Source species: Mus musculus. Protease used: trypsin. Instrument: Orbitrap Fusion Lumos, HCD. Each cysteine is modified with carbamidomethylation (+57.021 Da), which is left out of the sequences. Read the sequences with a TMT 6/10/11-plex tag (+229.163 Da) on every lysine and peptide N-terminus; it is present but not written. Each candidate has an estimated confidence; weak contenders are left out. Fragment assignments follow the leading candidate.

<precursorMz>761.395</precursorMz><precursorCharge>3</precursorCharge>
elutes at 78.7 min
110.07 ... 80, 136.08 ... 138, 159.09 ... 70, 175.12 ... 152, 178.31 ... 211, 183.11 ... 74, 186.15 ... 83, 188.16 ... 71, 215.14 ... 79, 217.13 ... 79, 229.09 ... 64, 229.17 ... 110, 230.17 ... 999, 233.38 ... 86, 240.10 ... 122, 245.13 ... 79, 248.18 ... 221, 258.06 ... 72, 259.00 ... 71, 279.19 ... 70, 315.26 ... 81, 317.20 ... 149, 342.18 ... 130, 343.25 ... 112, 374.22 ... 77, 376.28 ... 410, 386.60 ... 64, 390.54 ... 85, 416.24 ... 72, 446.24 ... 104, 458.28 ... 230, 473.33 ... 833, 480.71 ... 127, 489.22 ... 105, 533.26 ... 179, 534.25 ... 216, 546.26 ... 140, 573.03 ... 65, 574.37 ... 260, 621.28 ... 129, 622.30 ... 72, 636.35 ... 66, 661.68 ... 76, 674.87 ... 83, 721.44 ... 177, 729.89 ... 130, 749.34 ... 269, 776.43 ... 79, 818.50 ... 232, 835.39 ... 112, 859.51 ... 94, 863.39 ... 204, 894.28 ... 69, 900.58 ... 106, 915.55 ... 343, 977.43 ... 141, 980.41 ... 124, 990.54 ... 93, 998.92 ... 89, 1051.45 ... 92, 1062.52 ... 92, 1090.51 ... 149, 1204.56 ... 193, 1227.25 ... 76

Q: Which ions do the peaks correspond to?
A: 376.28 y1 +K | 473.33 y2 +P | 574.37 y3 +T | 721.44 y4 +F | 818.50 y5 +P | 915.55 y6 +P | 458.28 y6(2+) | 317.20 b1 +S | 374.22 b2 +G | 534.25 b3 +C | 621.28 b4 +S | 749.34 b5 +Q | 863.39 b6 +N | 977.43 b7 +N | 1090.51 b8 +L | 1204.56 b9 +N | 835.39 a6 | 1062.52 a8 | 217.13 int. PF-CO | 229.09 int. NN | 245.13 int. PF | 342.18 int. NNL | 136.08 imm(Y) | 230.17 whole tag

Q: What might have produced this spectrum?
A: SGCSQNNLNYPPFTPK 0.99

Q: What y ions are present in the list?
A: y1, y2, y3, y4, y5 and y6.